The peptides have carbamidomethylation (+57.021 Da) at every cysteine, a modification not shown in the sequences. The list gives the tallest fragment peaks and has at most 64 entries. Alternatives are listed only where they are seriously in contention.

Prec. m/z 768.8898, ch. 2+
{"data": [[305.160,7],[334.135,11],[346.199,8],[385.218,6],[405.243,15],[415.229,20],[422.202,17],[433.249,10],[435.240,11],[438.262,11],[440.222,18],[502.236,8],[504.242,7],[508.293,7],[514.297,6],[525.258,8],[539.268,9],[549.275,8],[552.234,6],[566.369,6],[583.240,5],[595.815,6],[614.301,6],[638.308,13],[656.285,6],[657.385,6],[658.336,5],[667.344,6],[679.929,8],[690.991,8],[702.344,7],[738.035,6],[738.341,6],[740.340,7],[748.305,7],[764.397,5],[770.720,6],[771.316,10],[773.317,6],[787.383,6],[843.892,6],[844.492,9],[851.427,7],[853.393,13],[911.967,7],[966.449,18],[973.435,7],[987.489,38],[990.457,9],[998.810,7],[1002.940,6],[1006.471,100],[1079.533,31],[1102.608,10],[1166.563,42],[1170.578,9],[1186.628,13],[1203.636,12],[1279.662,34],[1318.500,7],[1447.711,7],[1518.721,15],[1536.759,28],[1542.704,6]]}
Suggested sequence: EQLSLLDRFTEDA (prob. 90%)
Mods: none | Formula: C66H105N17O25 | Calculated mass: 1535.7468 Da | Precursor error: +11.9 ppm | Taxon: Homo sapiens | Precursor neutral mass: 1535.765 Da | Residues the ladder does not order: E1-Q2, L6-D7, R8-F9, E11-D12
Fragment ions: 385.218 -> int(LDR), 440.222 -> b4-H2O, 658.336 -> b11-NH3++, 738.341 -> y6, 966.449 -> y8, 1079.533 -> y9, 1102.608 -> b9, 1166.563 -> y10, 1186.628 -> b10-NH3, 1203.636 -> b10, 1279.662 -> y11, 1447.711 -> b12, 1536.759 -> precursor

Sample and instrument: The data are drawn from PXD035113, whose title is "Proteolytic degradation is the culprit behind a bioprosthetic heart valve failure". The origin of the sample is Homo sapiens. The protein sample was treated with trypsin for digestion. The peptides were measured on maXis.